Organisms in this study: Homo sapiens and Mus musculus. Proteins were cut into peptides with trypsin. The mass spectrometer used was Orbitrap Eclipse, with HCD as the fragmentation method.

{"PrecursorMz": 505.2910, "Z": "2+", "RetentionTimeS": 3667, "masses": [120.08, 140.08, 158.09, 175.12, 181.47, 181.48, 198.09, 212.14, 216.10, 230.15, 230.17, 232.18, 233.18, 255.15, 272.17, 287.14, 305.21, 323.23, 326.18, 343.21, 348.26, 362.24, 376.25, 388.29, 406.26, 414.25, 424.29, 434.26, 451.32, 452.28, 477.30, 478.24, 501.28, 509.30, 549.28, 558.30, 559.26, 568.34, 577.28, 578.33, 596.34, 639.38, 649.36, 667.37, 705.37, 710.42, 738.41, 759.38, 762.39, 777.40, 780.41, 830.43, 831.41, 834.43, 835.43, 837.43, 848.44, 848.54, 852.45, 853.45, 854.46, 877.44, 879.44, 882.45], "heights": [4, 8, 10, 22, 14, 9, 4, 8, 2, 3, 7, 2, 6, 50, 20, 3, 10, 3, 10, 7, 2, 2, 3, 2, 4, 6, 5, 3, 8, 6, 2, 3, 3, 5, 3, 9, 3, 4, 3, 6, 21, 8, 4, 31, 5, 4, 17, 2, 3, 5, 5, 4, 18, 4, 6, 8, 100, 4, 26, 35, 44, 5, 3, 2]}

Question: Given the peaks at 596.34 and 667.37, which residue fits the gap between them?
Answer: Gap of 71.03 observed, consistent with residue mass 71.04 for alanine (A).

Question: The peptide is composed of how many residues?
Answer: 7 residues.

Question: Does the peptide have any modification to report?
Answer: Yes. Present: a TMTpro tag on the N-terminus.

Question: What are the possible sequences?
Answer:
- [+304.2071]-FGSAAPR	0.99

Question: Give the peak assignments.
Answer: {"imm(F)": 120.08, "y_1-NH3": 158.09, "y_1": 175.12, "int. GSA-H2O": 198.09, "int. GSA": 216.10, "y_2-NH3": 255.15, "y_2": 272.17, "int. GSAA": 287.14, "whole tag": 305.21, "y_3-NH3": 326.18, "y_3": 343.21, "y_4": 414.25, "a_1": 424.29, "b_1": 452.28, "y_5": 501.28, "b_2": 509.30, "y_6": 558.30, "a_3": 568.34, "b_3-H2O": 578.33, "b_3": 596.34, "a_4": 639.38, "b_4-H2O": 649.36, "b_4": 667.37, "a_5": 710.42, "b_5": 738.41}